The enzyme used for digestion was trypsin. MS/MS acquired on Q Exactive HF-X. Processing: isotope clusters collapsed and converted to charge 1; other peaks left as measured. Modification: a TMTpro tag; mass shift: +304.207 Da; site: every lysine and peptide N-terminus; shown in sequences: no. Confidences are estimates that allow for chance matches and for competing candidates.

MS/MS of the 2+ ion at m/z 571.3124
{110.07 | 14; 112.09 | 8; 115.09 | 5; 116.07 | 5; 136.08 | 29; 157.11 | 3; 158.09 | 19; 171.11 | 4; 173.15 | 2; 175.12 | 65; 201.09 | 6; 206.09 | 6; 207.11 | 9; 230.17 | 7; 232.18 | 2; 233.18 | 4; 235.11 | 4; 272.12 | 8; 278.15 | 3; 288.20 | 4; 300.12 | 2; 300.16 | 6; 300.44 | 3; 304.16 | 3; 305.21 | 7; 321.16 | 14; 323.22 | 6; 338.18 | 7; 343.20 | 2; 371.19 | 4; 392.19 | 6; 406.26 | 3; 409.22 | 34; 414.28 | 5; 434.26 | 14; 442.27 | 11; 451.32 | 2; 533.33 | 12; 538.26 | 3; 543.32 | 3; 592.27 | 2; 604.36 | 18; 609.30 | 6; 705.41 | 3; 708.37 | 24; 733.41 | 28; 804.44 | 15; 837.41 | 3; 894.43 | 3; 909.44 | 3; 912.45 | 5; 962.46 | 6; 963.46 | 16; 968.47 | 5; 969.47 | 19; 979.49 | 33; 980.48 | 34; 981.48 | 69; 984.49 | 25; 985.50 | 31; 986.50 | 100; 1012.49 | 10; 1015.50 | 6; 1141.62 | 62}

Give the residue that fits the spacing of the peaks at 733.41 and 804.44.
The gap amounts to 71.03; the matching residue is alanine (A) at residue mass 71.04.

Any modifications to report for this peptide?
No, none to report.

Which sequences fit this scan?
EVAEAYR 0.99

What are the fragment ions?
112.09 = R-17 immonium, 136.08 = Y immonium, 157.11 = y1-18, 158.09 = y1-17, 175.12 = y1, 272.12 = internal AEA, 300.16 = internal VAE, 305.21 = tag ion, 321.16 = y2-17, 338.18 = y2, 371.19 = internal VAEA, 392.19 = y3-17, 406.26 = a1, 409.22 = y3, 434.26 = b1, 533.33 = b2, 538.26 = y4, 592.27 = y5-17, 604.36 = b3, 609.30 = y5, 705.41 = a4, 708.37 = y6, 733.41 = b4, 804.44 = b5, 1141.62 = prec

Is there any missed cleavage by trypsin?
No, none.